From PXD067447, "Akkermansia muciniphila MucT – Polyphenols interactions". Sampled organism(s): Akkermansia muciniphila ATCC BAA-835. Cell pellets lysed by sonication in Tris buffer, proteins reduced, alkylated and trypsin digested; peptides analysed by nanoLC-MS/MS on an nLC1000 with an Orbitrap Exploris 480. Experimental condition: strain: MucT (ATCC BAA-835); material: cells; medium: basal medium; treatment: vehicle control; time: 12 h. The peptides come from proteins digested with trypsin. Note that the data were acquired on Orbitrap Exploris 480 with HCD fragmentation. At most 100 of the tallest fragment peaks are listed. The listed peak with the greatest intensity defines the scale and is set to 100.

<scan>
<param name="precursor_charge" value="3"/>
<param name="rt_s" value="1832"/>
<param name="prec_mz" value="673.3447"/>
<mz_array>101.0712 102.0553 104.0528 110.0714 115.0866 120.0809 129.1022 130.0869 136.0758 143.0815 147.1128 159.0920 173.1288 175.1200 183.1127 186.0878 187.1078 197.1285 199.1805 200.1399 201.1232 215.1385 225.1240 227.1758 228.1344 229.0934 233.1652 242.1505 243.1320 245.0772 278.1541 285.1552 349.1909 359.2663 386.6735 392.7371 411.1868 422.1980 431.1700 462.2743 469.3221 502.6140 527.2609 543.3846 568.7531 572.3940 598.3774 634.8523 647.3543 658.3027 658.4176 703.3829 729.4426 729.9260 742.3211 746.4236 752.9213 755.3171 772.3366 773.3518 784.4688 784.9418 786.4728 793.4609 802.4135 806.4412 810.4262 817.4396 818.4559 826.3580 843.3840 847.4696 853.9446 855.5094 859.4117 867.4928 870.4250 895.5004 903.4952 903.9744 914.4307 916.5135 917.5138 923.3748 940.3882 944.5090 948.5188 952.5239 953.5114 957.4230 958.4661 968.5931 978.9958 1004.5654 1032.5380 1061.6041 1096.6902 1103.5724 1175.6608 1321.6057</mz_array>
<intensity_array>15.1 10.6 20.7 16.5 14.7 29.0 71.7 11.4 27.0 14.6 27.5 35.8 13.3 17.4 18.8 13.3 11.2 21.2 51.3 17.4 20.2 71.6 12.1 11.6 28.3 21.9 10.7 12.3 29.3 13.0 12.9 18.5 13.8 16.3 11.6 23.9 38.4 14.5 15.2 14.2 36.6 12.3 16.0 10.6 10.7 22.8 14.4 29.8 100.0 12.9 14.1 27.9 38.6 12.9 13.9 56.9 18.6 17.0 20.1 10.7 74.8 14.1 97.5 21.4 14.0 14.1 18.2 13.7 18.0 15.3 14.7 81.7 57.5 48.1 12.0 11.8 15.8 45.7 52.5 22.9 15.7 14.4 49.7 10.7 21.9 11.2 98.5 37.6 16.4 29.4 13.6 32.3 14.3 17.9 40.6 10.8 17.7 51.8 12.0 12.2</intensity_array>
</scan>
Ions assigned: 147.1128 -> y1 +K | 278.1541 -> y2 +M | 349.1909 -> y3 +A | 462.2743 -> y4 +L | 647.3543 -> y6 +GQ | 746.4236 -> y7 +V | 847.4696 -> y8 +T | 948.5188 -> y9 +T | 1061.6041 -> y10 +I | 143.0815 -> b2 +AA | 431.1700 -> b4 +NC(pam) | 658.3027 -> b6 +LN | 772.3366 -> b7 +N | 843.3840 -> b8 +A | 957.4230 -> b9 +N | 129.1022 -> y1-18 | 130.0869 -> y1-17 | 755.3171 -> b7-17 | 826.3580 -> b8-17 | 940.3882 -> b9-17 | 115.0866 -> a2 | 285.1552 -> internal VGQ | 101.0712 -> immonium Q | 104.0528 -> immonium M
Sequence: AANC(pam)LNNANITTVGQLAMK
Posterior probability: 70%